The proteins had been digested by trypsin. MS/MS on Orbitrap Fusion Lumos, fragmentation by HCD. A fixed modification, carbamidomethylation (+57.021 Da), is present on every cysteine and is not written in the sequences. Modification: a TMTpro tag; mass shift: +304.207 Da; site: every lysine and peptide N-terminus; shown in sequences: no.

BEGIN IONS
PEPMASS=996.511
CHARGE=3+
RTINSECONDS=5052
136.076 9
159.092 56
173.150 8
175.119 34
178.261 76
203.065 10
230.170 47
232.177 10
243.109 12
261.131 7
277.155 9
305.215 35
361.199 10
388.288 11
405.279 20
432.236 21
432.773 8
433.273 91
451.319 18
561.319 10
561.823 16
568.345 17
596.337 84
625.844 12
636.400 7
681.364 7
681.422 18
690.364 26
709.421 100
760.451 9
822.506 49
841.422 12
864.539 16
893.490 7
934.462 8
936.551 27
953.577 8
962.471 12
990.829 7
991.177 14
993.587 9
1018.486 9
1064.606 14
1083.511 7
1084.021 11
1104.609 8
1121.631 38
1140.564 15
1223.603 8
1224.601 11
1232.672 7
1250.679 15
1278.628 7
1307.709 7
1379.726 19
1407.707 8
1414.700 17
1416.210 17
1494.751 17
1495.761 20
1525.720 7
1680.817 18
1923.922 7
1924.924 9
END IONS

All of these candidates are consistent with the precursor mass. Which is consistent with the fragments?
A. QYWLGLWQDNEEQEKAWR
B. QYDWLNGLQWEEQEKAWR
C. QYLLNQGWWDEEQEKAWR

QYLLNQGWWDEEQEKAWR, option C. Count of matched b and y ions: 15 for A, 14 for B and 24 for C.

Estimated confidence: 90%
Peak assignments:
136.08: imm Y
159.09: imm W
175.12: y1
243.11: NQ internal
277.16: YL internal
305.22: intact tag
361.20: y2
405.28: a1
432.24: y3
432.77: y4^2
433.27: b1
561.32: y6^2
568.35: a2
596.34: b2
625.84: y7^2
681.36: y8-18^2
681.42: a3
690.36: y8^2
709.42: b3
822.51: b4
864.54: y4
936.55: b5
962.47: y12^2
993.59: y5
1064.61: b6
1083.51: y14^2
1084.02: y14^2 iso1
1104.61: b7-17
1121.63: b7
1232.67: y7-18
1250.68: y7
1307.71: b8
1379.73: y8
1494.75: y9
1495.76: y9 iso1
1680.82: y10
1923.92: y12
1924.92: y12 iso1